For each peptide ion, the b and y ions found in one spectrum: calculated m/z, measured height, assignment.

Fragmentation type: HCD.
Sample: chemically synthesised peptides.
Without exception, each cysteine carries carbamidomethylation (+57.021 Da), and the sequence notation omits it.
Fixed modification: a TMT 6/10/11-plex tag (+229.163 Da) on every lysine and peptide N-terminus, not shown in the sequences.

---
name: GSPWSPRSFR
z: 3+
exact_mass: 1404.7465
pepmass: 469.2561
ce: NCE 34
moz: [175.119,287.192,322.187,331.690,374.224,409.219,468.246,471.276,499.274,516.772,542.790,560.288,616.325,657.356,662.373,744.388,749.405]
rel_int: [430,63,51,253,1000,177,25,63,101,228,101,101,279,253,38,139,25]
assignment: ["y1","b1","y2","y5++","b2","y3","y7++","b3","b7++","y8++","b8++","y9++","b9++","b4","y5","b5","y6"]

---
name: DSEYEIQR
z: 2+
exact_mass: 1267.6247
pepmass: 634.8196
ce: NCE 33
moz: [175.119,345.197,416.262,561.272,708.367,724.335,853.378,924.442,966.462,1094.520]
rel_int: [818,364,364,364,182,273,1000,364,364,182]
assignment: ["y1","b1","y3","b3","y5","b4","b5","y7","b6","b7"]

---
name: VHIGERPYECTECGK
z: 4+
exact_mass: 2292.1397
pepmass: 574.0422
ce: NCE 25
moz: [233.652,290.194,297.168,329.239,361.689,376.276,412.213,433.297,437.573,461.277,466.298,490.917,524.599,567.614,591.335,593.328,609.957,620.957,655.856,722.370,735.872,786.396,823.418,829.379,850.917,857.890]
rel_int: [20,20,350,10,40,130,30,760,30,30,110,180,120,310,40,1000,20,40,210,210,340,420,30,30,750,60]
assignment: ["b2++","b3++","y3++","b1","y4++","y1","y5++","y2","b9+++","b6++","b2","b10+++","b11+++","b12+++","b8++","y3","y13+++","b13+++","b9++","y4","b10++","b11++","y5","y11++","b12++","y12++"]

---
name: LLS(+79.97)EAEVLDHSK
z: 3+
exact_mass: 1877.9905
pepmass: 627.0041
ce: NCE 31
moz: [300.687,343.254,358.200,376.276,414.742,456.338,463.308,464.277,528.798,564.317,600.367,628.838,708.852,715.394,752.379,823.416,828.478,927.546,952.459,1051.527,1056.589,1279.638]
rel_int: [700,150,290,400,240,110,1000,170,40,70,900,40,20,450,50,80,190,30,210,80,10,40]
assignment: ["y3++","b1","y4++","y1","y5++","b2","y2","y6++","y7++","y8++","y3","y9++","b10++","y4","b4","b5","y5","y6","b6","b7","y7","b9"]

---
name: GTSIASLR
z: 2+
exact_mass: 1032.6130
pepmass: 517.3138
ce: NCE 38
moz: [175.119,287.192,288.203,375.235,388.239,446.272,475.271,559.356,588.355,646.388,659.393,746.425,747.436,859.509]
rel_int: [1000,80,70,40,70,60,260,50,400,80,440,520,210,110]
assignment: ["y1","b1","y2","y3","b2","y4","b3","y5","b4","y6","b5","b6","y7","b7"]

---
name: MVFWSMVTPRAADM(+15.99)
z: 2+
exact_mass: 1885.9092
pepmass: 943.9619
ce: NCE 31
moz: [166.053,281.080,361.211,460.279,607.348,676.308,732.888,777.356,793.427,803.925,861.439,876.424,880.459,1007.465,1011.499,1094.497,1110.568,1211.615,1280.576,1427.645]
rel_int: [22,22,326,370,283,87,87,65,130,43,1000,43,109,43,65,87,109,87,43,43]
assignment: ["y1","y2","b1","b2","b3","y6","b10++","y7","b4","b12++","b13++","y8","b5","y9","b6","y10","b7","b8","y11","y12"]

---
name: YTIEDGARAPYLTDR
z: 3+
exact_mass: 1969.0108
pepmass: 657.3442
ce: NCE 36
moz: [175.119,290.146,382.701,391.194,393.234,494.281,504.278,560.299,568.301,603.819,607.365,617.812,667.341,733.878,736.408,764.394,789.400,790.420,835.431,840.943,851.435,898.457,908.456,979.493,1119.591]
rel_int: [600,30,40,30,90,120,30,1000,110,80,120,170,30,130,150,250,70,120,170,40,450,300,350,40,20]
assignment: ["y1","y2","y6++","y3","b1","b2","y4","y10++","b8++","b9++","b3","y11++","y5","b11++","b4","y6","y14++","b12++","y7","b13++","b5","b14++","b6","b7","y10"]